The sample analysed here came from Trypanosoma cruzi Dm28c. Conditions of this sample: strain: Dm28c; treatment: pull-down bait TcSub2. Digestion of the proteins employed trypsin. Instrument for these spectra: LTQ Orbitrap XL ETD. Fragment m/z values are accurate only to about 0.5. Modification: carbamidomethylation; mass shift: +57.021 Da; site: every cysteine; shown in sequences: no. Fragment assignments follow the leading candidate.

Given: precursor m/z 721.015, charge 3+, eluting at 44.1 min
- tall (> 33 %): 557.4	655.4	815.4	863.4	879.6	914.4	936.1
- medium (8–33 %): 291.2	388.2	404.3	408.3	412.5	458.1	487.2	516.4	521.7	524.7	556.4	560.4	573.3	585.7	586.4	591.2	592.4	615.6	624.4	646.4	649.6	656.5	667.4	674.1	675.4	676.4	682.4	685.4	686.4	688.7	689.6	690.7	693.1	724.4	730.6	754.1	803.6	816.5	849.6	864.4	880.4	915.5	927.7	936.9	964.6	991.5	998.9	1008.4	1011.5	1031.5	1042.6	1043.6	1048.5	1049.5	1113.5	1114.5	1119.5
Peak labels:
y3+	291.2
y4+	404.3
y6+	646.4
y8+	863.4
y9+	991.5
y10+	1048.5
y11+	1119.5
y11++	560.4
y12++	624.4
y13++	674.1
y14++	754.1
y15++	803.6
b4+	556.4
b5+	655.4
b6++	408.3
b7+	914.4
b8+	1042.6
b9+	1113.5
b9++	557.4
b15++	879.6
b16++	936.1
b17++	964.6
y7-H2O+	685.4
y10-NH3+	1031.5
b6+ or b14++	815.4
b5+ isotope	656.5
y8+ isotope	864.4
b7+ isotope	915.5
b8+ isotope	1043.6
y10+ isotope	1049.5
b9+ isotope	1114.5
Rank 1: (+26)-MREIVCVQAGQCGNQIGSK [more likely than not]